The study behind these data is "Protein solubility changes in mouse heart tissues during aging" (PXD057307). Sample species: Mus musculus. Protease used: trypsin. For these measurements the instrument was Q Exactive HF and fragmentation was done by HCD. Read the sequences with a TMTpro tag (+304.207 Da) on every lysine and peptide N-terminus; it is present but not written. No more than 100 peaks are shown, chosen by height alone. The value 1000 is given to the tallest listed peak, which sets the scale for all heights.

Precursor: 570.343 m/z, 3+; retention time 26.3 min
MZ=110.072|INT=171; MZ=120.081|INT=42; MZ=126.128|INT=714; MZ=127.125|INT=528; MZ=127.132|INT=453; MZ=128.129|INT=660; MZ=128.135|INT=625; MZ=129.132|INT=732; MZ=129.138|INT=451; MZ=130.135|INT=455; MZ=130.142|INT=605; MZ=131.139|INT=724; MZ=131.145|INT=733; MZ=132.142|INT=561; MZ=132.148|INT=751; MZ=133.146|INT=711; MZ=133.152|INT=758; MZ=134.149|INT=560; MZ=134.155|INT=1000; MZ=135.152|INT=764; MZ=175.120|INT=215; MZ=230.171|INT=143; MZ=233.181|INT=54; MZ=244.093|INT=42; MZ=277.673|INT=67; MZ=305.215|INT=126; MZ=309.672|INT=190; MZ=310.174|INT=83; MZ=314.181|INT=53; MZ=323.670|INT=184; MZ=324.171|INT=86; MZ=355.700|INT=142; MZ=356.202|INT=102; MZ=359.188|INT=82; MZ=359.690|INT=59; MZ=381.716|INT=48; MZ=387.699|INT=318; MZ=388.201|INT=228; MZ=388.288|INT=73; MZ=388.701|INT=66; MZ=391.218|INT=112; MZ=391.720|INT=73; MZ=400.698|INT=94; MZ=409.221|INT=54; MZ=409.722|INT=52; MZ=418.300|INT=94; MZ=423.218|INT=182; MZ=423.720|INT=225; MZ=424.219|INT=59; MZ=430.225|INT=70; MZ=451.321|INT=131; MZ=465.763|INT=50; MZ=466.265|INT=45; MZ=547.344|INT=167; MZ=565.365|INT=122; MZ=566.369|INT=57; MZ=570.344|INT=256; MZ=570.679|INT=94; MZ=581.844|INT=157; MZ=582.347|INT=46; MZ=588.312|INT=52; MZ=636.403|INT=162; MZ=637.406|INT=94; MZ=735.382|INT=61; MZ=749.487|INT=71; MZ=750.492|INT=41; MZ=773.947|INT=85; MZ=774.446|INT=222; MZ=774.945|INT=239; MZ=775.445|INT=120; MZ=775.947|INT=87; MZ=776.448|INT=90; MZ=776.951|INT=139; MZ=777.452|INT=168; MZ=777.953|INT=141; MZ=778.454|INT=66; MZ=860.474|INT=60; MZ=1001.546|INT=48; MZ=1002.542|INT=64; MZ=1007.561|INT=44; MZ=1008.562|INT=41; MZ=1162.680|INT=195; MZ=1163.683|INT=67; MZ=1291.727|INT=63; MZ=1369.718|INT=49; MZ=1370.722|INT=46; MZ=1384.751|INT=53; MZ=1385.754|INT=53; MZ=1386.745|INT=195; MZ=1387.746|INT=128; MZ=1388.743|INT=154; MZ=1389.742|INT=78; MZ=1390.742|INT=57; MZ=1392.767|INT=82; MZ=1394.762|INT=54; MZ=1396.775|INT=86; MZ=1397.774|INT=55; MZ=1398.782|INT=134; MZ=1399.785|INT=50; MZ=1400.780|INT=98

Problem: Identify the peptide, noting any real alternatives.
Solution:
1. LEPSELKER [very high, 99%]

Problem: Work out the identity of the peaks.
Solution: reporter ion at 126.128 | reporter ion at 127.125 | reporter ion at 127.132 | reporter ion at 128.129 | reporter ion at 128.135 | reporter ion at 129.132 | reporter ion at 129.138 | reporter ion at 130.135 | reporter ion at 130.142 | reporter ion at 131.139 | reporter ion at 131.145 | reporter ion at 132.142 | reporter ion at 132.148 | reporter ion at 133.146 | reporter ion at 133.152 | reporter ion at 134.149 | reporter ion at 134.155 | reporter ion at 135.152 | y1+ at 175.120 | whole tag at 305.215 | b1+ at 418.300 | b2+ at 547.344 | precursor+++ at 570.344 | precursor+++ 13C at 570.679 | y7++ at 581.844 | y7++ 13C at 582.347 | b5+ at 860.474 | y7+ at 1162.680 | y7+ 13C at 1163.683 | y8+ at 1291.727

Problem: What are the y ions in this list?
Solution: y1, y7 and y8.

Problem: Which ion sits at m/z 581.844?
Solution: The identity of the m/z 581.844 peak is y7++: the last 7 residues (PSELKER), charge 2+.

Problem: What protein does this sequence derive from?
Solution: Serine/arginine repetitive matrix protein 2 (Srrm2, Q8BTI8), residues 1124 to 1132.

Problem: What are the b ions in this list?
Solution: b1, b2 and b5.